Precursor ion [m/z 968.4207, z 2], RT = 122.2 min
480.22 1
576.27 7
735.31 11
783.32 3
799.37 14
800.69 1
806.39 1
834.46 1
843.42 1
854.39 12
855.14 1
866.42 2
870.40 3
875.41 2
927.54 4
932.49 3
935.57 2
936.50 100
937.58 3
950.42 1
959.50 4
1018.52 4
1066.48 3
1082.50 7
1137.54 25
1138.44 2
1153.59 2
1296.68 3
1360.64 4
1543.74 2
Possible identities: {"[TMT6plex]-YSM[Oxidation]GDAPDYDRSQW": "very high"}
Modifications: a TMT 6/10/11-plex tag on the N-terminus and oxidation on M3; Calculated monoisotopic mass: 1934.8308 Da; Bonds covered: 5 of 13; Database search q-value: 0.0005; Measured neutral mass: 1934.827 Da
Assignments: y4 (576.27), y6 (854.39), y8 (1066.48), y9 (1137.54), b5 (799.37), b6 (870.40), b8 (1082.50), b10 (1360.64), b13 2+ (866.42), prec-H2O 2+ (959.50), y9 isotope (1138.44)

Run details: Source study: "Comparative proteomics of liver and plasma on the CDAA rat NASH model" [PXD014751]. Source species: Rattus norvegicus. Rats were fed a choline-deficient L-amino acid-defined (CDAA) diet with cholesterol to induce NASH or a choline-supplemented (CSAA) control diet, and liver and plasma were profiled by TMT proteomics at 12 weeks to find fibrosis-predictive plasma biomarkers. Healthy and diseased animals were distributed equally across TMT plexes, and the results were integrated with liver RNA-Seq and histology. The sample: strain: Han Wistar (RjHan:WI); time: 12 weeks on diet; diet: CDAA and CSAA animals mixed in one TMT plex. Protein digestion was performed with trypsin. MS/MS on Orbitrap Fusion Lumos, fragmentation by CID. Fragment masses are of low resolution, good to about 0.5 m/z.